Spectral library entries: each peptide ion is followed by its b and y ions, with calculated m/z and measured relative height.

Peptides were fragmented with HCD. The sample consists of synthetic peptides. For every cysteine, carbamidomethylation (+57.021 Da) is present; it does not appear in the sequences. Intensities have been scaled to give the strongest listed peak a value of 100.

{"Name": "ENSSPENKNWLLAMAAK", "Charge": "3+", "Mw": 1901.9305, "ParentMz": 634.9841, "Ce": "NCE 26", "mz_array": [147.11, 218.15, 244.09, 289.19, 302.68, 331.12, 359.22, 418.16, 420.23, 452.26, 491.26, 509.28, 573.33, 593.76, 604.35, 630.35, 650.30, 694.87, 717.43, 742.36, 743.40, 786.91, 830.43, 887.45, 903.51, 1000.43, 1017.55, 1186.51], "intensity_array": [4, 5, 10, 7, 3, 4, 4, 3, 10, 1, 34, 1, 3, 8, 92, 9, 2, 3, 45, 1, 100, 21, 44, 4, 9, 5, 8, 2], "label": ["y1", "y2", "b2", "y3", "y6++", "b3", "y7++", "b4", "y4", "y8++", "y5", "y9++", "y10++", "b10++", "y6", "y11++", "b11++", "y12++", "y7", "b13++", "y13++", "y14++", "y15++", "y16++", "y8", "b9", "y9", "b10"]}

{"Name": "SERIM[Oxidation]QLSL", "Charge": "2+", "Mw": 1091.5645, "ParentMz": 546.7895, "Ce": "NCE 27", "mz_array": [132.10, 219.13, 317.15, 332.22, 373.18, 381.18, 437.73, 481.24, 486.27, 633.30, 761.36, 874.45, 961.48], "intensity_array": [25, 76, 4, 7, 9, 47, 23, 66, 7, 25, 66, 100, 35], "label": ["y1", "y2", "b5++", "y3", "b3", "b6++", "b7++", "b8++", "b4", "b5", "b6", "b7", "b8"]}

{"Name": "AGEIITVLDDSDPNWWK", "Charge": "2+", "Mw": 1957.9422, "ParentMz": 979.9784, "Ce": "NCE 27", "mz_array": [129.07, 147.11, 258.11, 333.19, 371.19, 484.28, 519.27, 585.32, 633.31, 638.29, 684.39, 687.82, 730.37, 794.89, 797.48, 845.39, 912.50, 932.43, 1027.53, 1047.45, 1114.56, 1162.48, 1229.59, 1275.56, 1374.63, 1440.69, 1475.68, 1588.76, 1626.76], "intensity_array": [8, 7, 70, 31, 93, 30, 11, 19, 3, 1, 21, 1, 100, 1, 7, 10, 2, 17, 2, 21, 1, 60, 3, 100, 34, 1, 65, 20, 2], "label": ["b2", "y1", "b3", "y2", "b4", "b5", "y3", "b6", "y4", "y10++", "b7", "y11++", "y5", "y13++", "b8", "y6", "b9", "y7", "b10", "y8", "b11", "y9", "b12", "y10", "y11", "b14", "y12", "y13", "b15"]}

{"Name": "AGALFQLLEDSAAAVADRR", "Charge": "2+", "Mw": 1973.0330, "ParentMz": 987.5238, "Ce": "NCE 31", "mz_array": [175.12, 200.10, 313.19, 331.22, 458.75, 460.26, 516.27, 517.28, 588.31, 616.35, 637.33, 687.39, 693.87, 701.40, 757.90, 758.43, 814.48, 829.46, 831.43, 887.98, 916.50, 923.49, 943.52, 952.01, 1031.52, 1058.55, 1160.57, 1216.62, 1273.65, 1287.66, 1386.73, 1457.76, 1643.83, 1799.93], "intensity_array": [34, 18, 13, 100, 17, 18, 4, 5, 19, 4, 4, 5, 9, 26, 6, 5, 13, 3, 16, 7, 69, 7, 11, 4, 11, 24, 10, 4, 9, 7, 6, 4, 7, 7], "label": ["y1", "b3", "b4", "y2", "y9++", "b5", "y10++", "y4", "b6", "y5", "y12++", "y6", "y13++", "b7", "y14++", "y7", "b8", "y8", "y15++", "y16++", "y9", "y17++", "b9", "y18++", "y10", "b10", "y11", "b12", "y12", "b13", "y13", "b15", "b17", "b18"]}

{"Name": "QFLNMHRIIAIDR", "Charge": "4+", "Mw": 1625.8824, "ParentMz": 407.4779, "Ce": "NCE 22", "mz_array": [175.12, 202.12, 237.64, 276.13, 290.15, 294.18, 331.87, 350.72, 375.55, 389.22, 403.23, 408.89, 413.56, 428.77, 451.26, 474.27, 484.93, 497.30, 500.28, 562.82, 587.35, 619.84, 676.39, 700.44], "intensity_array": [5, 1, 1, 1, 7, 1, 2, 1, 2, 1, 100, 1, 27, 6, 33, 9, 1, 15, 8, 7, 3, 10, 1, 1], "label": ["y1", "y3++", "y4++", "b2", "y2", "y5++", "y8+++", "y6++", "y9+++", "b3", "y3", "b10+++", "y10+++", "y7++", "y11+++", "y4", "b12+++", "y8++", "y12+++", "y9++", "y5", "y10++", "y11++", "y6"]}

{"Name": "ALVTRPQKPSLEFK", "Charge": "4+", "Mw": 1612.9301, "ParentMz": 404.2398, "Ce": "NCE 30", "mz_array": [147.11, 185.13, 294.18, 360.70, 423.22, 424.75, 444.25, 477.28, 514.97, 536.31, 537.30, 615.35, 623.34, 665.88, 715.41, 720.39, 848.49], "intensity_array": [26, 34, 54, 59, 6, 4, 26, 100, 9, 8, 9, 9, 28, 89, 16, 76, 2], "label": ["y1", "b2", "y2", "y6++", "y3", "y7++", "y11+++", "y12+++", "y13+++", "y4", "y9++", "y10++", "y5", "y11++", "y12++", "y6", "y7"]}

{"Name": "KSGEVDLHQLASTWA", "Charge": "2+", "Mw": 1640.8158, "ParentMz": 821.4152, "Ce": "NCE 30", "mz_array": [216.13, 273.16, 276.13, 377.18, 402.20, 433.72, 464.21, 497.75, 501.27, 535.25, 554.29, 589.81, 616.29, 633.33, 648.34, 683.85, 729.38, 776.39, 776.89, 866.44, 913.45, 994.50, 1026.54, 1107.58, 1141.56, 1178.62, 1240.63, 1265.65, 1366.70, 1426.70, 1513.73], "intensity_array": [7, 1, 59, 11, 6, 6, 4, 80, 12, 4, 65, 100, 25, 24, 5, 26, 16, 5, 18, 36, 9, 21, 4, 19, 4, 26, 2, 9, 8, 1, 1], "label": ["b2", "b3", "y2", "y3", "b4", "b8++", "y4", "b9++", "b5", "y5", "b10++", "b11++", "b6", "b12++", "y6", "b13++", "b7", "y7", "b14++", "b8", "y8", "b9", "y9", "b10", "y10", "b11", "y11", "b12", "b13", "y13", "y14"]}